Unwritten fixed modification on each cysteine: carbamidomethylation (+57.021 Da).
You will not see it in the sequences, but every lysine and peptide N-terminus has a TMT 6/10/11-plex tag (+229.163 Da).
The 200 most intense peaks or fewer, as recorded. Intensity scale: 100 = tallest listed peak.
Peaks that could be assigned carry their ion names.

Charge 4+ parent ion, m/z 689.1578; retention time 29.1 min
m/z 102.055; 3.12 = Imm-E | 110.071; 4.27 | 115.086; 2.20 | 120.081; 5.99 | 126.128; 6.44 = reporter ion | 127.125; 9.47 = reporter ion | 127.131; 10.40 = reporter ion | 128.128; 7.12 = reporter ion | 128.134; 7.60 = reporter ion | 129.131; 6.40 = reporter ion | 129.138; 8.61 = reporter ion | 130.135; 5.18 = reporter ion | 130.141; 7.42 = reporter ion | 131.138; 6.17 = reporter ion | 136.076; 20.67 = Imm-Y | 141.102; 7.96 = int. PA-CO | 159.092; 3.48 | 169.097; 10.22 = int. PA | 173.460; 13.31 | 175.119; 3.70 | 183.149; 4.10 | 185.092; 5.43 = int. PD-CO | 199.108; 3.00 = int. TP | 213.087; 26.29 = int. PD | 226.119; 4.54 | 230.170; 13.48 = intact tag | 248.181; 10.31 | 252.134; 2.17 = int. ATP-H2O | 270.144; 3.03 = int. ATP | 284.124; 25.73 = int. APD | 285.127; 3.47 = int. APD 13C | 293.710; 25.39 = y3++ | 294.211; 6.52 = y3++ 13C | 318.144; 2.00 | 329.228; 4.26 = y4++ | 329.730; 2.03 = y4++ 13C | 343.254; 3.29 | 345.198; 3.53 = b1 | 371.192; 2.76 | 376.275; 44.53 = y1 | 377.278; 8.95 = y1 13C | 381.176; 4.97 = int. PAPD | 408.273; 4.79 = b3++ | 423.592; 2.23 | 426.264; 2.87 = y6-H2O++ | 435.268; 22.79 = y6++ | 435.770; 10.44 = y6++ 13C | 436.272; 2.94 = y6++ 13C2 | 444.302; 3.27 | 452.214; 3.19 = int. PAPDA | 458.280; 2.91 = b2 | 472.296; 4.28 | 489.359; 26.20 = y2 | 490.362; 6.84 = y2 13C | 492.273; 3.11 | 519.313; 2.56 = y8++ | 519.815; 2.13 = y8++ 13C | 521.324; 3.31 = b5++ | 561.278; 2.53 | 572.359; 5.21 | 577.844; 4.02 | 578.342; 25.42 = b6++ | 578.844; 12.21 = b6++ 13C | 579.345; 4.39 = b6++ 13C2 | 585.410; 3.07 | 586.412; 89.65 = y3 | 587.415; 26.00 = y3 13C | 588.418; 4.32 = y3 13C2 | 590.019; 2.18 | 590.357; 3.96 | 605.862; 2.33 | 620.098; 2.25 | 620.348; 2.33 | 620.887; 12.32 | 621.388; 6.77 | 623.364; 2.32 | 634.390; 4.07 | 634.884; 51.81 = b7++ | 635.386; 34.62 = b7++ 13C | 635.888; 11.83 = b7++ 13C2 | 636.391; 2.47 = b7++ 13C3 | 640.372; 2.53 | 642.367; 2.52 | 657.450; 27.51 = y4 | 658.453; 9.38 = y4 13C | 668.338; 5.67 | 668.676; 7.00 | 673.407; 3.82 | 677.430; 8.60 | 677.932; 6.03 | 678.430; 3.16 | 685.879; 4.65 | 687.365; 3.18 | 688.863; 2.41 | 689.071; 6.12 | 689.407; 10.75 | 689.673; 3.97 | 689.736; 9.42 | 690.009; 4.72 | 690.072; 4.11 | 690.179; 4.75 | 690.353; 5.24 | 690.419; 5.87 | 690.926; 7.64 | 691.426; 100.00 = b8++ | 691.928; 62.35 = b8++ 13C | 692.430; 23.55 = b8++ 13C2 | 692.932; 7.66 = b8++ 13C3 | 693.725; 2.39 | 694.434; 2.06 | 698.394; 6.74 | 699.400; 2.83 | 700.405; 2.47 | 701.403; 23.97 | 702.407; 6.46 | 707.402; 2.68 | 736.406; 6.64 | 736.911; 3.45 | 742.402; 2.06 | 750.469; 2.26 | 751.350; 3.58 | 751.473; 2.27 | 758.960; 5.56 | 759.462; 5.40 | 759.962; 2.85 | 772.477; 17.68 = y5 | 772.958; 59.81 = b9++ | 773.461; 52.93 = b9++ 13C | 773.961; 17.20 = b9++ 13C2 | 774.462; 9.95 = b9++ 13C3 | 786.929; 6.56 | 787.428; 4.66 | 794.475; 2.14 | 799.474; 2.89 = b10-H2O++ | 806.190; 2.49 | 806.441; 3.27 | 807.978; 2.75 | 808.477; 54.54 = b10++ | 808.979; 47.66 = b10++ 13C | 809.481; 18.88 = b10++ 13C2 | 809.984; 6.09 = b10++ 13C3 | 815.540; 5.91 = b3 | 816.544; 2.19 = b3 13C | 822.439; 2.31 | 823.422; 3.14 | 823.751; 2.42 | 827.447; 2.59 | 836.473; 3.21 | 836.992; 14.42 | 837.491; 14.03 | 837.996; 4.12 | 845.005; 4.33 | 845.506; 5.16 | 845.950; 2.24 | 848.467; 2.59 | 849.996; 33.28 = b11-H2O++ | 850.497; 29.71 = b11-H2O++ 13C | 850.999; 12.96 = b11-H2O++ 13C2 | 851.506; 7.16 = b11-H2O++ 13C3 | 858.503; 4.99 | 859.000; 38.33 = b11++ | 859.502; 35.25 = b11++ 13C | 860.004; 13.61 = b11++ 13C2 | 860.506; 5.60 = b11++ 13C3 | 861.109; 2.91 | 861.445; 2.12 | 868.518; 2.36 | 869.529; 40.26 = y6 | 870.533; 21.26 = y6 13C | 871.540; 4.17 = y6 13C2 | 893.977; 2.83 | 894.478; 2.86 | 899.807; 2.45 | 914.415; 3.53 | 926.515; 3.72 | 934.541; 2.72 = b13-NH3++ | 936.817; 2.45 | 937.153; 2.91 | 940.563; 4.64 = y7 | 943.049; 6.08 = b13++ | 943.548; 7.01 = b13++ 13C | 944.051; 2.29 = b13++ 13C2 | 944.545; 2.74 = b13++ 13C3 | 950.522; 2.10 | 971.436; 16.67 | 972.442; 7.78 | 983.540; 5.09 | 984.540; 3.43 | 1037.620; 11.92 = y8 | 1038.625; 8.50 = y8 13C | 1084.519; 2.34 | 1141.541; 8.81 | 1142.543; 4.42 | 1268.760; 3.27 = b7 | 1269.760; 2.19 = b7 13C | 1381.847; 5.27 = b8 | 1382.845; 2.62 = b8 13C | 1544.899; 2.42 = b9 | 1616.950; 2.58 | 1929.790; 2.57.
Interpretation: DLKPENLLYATPAPDAPLK - confident
Explained intensity: 75% | Backbone bonds with an ion: 17 of 18 | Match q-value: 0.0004 | Source protein: Calcium/calmodulin-dependent protein kinase type IV (CAMK4, Q16566) | Location: 164-182 | Measured neutral mass: 2752.602 Da

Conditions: Sampled organism(s): Homo sapiens. Recorded for this sample: material: sperm from semen; clinical group: normal. The digestion used trypsin. Fragmentation by HCD; spectra measured on Orbitrap Fusion.